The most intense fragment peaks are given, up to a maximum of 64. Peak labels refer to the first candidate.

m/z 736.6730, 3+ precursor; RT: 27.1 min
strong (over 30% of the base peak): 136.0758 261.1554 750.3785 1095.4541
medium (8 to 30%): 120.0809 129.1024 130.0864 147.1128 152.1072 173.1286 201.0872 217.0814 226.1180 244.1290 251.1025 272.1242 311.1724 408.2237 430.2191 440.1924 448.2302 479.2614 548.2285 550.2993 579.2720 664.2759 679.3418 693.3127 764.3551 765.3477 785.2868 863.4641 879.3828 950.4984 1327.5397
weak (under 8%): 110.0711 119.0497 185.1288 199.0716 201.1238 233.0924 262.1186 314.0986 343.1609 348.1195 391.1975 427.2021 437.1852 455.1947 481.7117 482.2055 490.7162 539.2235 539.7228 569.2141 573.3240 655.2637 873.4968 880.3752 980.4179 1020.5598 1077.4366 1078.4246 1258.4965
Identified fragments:
147.1128 → y1 +K
261.1554 → y2 +N
408.2237 → y3 +F
479.2614 → y4 +A
550.2993 → y5 +A
679.3418 → y6 +E
750.3785 → y7 +A
863.4641 → y8 +I
950.4984 → y9 +S
311.1724 → b2 +NK(+68.03)
448.2302 → b3 +H
579.2720 → b4 +M
693.3127 → b5 +N
764.3551 → b6 +A
879.3828 → b7 +D
440.1924 → b7(2+)
980.4179 → b8 +T
490.7162 → b8(2+)
1095.4541 → b9 +D
548.2285 → b9(2+)
129.1024 → y1-H2O
130.0864 → y1-NH3
244.1290 → y2-NH3
391.1975 → y3-NH3
430.2191 → b3-H2O
481.7117 → b8-H2O(2+)
482.2055 → b8-NH3(2+)
1077.4366 → b9-H2O
1078.4246 → b9-NH3
539.2235 → b9-H2O(2+)
539.7228 → b9-NH3(2+)
1327.5397 → b11-H2O
664.2759 → b11-H2O(2+)
173.1286 → SI-CO internal
185.1288 → IA internal
199.0716 → DT-H2O internal
201.0872 → AE internal
201.1238 → SI internal
217.0814 → DT internal
233.0924 → YS-H2O internal
251.1025 → YS internal
262.1186 → FN internal
272.1242 → AEA internal
343.1609 → AEAA internal
110.0711 → immonium H
120.0809 → immonium F
136.0758 → immonium Y
Leading candidate: NK(+68.03)HMNADTDYSIAEAAFNK (confidence 0.99)
Modified residues: crotonylation on K2
Calculated monoisotopic mass: 2206.9953 Da
Precursor error: +0.8 ppm
Intensity explained: 86%
Bonds covered: 17 of 18
Protein's organism: Escherichia coli
Order not fixed by the main ion series: N1-K2

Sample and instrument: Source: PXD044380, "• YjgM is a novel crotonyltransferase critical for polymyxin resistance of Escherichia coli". organism=Escherichia coli. Whole-cell protein digested with trypsin; crotonyl-lysine peptides enriched with anti-crotonyl resin; nanoLC on a 15 cm C18 column with a 40 min gradient; NSI Q Exactive Plus MS/MS. Sample conditions: material: whole-cell protein; genotype: wild type; extract: crotonyl-lysine peptide enrichment. Digest: trypsin. Method used for fragmentation: HCD.